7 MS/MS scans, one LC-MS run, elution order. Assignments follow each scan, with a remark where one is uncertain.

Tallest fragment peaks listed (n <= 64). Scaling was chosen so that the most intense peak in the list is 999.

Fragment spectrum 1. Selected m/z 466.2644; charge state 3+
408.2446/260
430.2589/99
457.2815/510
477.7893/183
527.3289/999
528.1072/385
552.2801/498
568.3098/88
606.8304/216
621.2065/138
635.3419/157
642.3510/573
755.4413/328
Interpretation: LAEEGK(+14.02)LDPVVGR
Est. probability: 30%
Assignments: 527.3289 is y5, 477.7893 is y9++, 606.8304 is y11++, 642.3510 is b6

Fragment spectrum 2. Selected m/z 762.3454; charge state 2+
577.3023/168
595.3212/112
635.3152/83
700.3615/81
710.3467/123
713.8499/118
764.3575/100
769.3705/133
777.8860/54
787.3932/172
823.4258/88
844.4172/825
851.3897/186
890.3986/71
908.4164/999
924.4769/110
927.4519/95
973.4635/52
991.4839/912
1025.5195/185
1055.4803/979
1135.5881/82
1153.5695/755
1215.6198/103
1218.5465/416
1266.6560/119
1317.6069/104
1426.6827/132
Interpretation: AAYYFGSEEAM(+15.99)IR
Est. probability: 99%
Molecular formula: C68H98N16O22S
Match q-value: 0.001
Residues the ladder does not order: A1-Y3, E9-R13
Assignments: 635.3152 is y5, 764.3575 is y6, 851.3897 is y7, 908.4164 is y8, 1055.4803 is y9, 1218.5465 is y10, 700.3615 is y6-CH4SO, 787.3932 is y7-CH4SO, 844.4172 is y8-CH4SO, 890.3986 is y8-H2O, 991.4839 is y9-CH4SO, 1317.6069 is y11-CH4SO

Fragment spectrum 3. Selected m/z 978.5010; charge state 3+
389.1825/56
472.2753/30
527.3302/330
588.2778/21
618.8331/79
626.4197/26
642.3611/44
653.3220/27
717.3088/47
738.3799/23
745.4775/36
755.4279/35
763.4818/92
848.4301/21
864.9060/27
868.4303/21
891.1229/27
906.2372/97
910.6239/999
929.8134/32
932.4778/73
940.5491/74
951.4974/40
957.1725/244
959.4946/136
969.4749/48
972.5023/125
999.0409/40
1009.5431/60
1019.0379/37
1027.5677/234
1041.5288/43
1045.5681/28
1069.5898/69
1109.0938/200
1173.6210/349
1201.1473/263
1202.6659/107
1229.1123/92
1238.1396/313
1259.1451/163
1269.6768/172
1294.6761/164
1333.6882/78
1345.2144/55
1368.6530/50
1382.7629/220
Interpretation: M(+15.99)PTLEEYGTNLTK(+57.02)LAEEGKLDPVVGR
Est. probability: 60%
Alternative assignments: MP(+15.99)TLEEYGTNLTK(+57.02)LAEEGKLDPVVGR (10%)
Same sequence; the site is what is uncertain.
Assignments, taking the likeliest candidate: 527.3302 is y5, 642.3611 is y6, 755.4279 is y7, 940.5491 is y9, 1069.5898 is y10, 1269.6768 is y12, 1382.7629 is y13, 999.0409 is y18++, 1027.5677 is y19++, 1109.0938 is y20++, 1173.6210 is y21++, 1238.1396 is y22++, 1294.6761 is y23++, 1345.2144 is y24++, 588.2778 is b5, 717.3088 is b6, 868.4303 is b15++, 1019.0379 is y19-NH3++, 1229.1123 is y22-H2O++, 957.1725 is precursor-CH4SO+++, 972.5023 is precursor-H2O+++

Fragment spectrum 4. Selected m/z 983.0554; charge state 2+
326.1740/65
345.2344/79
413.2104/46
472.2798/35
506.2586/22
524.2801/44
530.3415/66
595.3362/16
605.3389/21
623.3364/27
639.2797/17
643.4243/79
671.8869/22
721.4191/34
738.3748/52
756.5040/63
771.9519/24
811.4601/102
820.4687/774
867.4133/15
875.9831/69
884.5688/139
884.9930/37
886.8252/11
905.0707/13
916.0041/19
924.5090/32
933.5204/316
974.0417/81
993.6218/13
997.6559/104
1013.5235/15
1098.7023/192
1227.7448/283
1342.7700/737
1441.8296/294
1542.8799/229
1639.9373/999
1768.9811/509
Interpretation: VPEPTVDETIQILK(+57.02)GLR
Est. probability: 70%
Assignments: 530.3415 is y4, 643.4243 is y5, 756.5040 is y6, 884.5688 is y7, 997.6559 is y8, 1098.7023 is y9, 1227.7448 is y10, 1342.7700 is y11, 671.8869 is y11++, 1441.8296 is y12, 721.4191 is y12++, 1542.8799 is y13, 771.9519 is y13++, 1639.9373 is y14, 820.4687 is y14++, 1768.9811 is y15, 884.9930 is y15++, 933.5204 is y16++, 326.1740 is b3, 524.2801 is b5, 623.3364 is b6, 738.3748 is b7, 867.4133 is b8, 811.4601 is y14-H2O++, 875.9831 is y15-H2O++, 924.5090 is y16-H2O++, 506.2586 is b5-H2O, 605.3389 is b6-H2O, 974.0417 is precursor-H2O++

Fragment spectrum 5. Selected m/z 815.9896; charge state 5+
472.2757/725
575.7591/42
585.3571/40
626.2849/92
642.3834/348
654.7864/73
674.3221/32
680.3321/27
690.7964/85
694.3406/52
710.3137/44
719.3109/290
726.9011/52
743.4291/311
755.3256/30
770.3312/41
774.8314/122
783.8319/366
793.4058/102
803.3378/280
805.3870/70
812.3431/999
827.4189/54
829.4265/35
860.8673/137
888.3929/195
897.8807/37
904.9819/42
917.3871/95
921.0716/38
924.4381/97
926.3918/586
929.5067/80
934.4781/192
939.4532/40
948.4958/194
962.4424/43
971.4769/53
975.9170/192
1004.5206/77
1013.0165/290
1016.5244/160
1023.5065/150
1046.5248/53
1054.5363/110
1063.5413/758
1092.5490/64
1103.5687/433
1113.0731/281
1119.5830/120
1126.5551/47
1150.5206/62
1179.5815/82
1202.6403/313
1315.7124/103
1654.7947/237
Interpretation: GK(+57.02)EM(+15.99)SKAESETGEEGPMVTESDIQHIVSSWTGIPVEK
Est. probability: 25%
Alternative assignments: GKEM(+15.99)SK(+57.02)AESETGEEGPMVTESDIQHIVSSWTGIPVEK (25%); (+57.02)-GKEM(+15.99)SKAESETGEEGPMVTESDIQHIVSSWTGIPVEK (10%); GKE(+57.02)M(+15.99)SKAESETGEEGPMVTESDIQHIVSSWTGIPVEK (10%)
Same sequence; the site is what is uncertain.
Assignments, taking the likeliest candidate: 472.2757 is y4, 585.3571 is y5, 642.3834 is y6, 743.4291 is y7, 929.5067 is y8, 1016.5244 is y9, 1103.5687 is y10, 1202.6403 is y11, 1315.7124 is y12, 726.9011 is y13++, 904.9819 is y16++, 948.4958 is y17++, 1013.0165 is y18++, 1063.5413 is y19++, 1113.0731 is y20++, 805.3870 is b7, 1150.5206 is b10, 575.7591 is b10++, 626.2849 is b11++, 654.7864 is b12++, 719.3109 is b13++, 783.8319 is b14++, 812.3431 is b15++, 860.8673 is b16++, 926.3918 is b17++, 975.9170 is b18++, 921.0716 is b25+++, 1054.5363 is y19-H2O++, 710.3137 is b13-H2O++, 774.8314 is b14-H2O++, 803.3378 is b15-H2O++

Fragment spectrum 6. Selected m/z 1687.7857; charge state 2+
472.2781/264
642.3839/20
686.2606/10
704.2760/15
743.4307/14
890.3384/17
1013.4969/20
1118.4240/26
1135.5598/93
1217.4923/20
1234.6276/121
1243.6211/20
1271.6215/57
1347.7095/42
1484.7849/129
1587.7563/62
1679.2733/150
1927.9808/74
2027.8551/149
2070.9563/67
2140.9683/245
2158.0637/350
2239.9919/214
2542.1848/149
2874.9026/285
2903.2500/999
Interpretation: AESETGEEGPMVTESDIQHIVSSW(+31.99)TGIPVEK
Est. probability: 40%
Assignments: 472.2781 is y4, 642.3839 is y6, 743.4307 is y7, 1135.5598 is y10, 1234.6276 is y11, 1347.7095 is y12, 1484.7849 is y13, 1927.9808 is y17, 2158.0637 is y19, 1271.6215 is y23++, 1587.7563 is y29++, 704.2760 is b7, 890.3384 is b9, 1118.4240 is b11, 1217.4923 is b12, 2027.8551 is b19, 2140.9683 is b20, 2239.9919 is b21, 2903.2500 is b27, 686.2606 is b7-H2O, 1679.2733 is precursor-NH3++

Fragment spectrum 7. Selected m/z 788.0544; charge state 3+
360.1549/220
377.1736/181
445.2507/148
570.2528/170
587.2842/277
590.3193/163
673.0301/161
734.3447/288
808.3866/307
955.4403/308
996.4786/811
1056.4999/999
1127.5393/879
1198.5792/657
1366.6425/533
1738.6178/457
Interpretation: VYFPDFLNPAAATFW(+31.99)SNEIK
Est. probability: 40%
Assignments: 590.3193 is y5, 808.3866 is y6, 955.4403 is y7, 1056.4999 is y8, 1127.5393 is y9, 1198.5792 is y10, 1366.6425 is y12, 996.4786 is b8, 360.1549 is int FPD, 587.2842 is int PDFLN

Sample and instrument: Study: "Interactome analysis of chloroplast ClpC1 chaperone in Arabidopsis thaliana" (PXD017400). The sample originates from Arabidopsis thaliana. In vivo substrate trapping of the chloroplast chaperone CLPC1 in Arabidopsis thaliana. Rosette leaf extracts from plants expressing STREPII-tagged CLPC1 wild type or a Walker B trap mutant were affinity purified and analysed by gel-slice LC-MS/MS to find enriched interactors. Sample details: material: rosette leaf, StrepTactin affinity eluate. Protease for the digest: trypsin. The spectra were recorded on Q Exactive.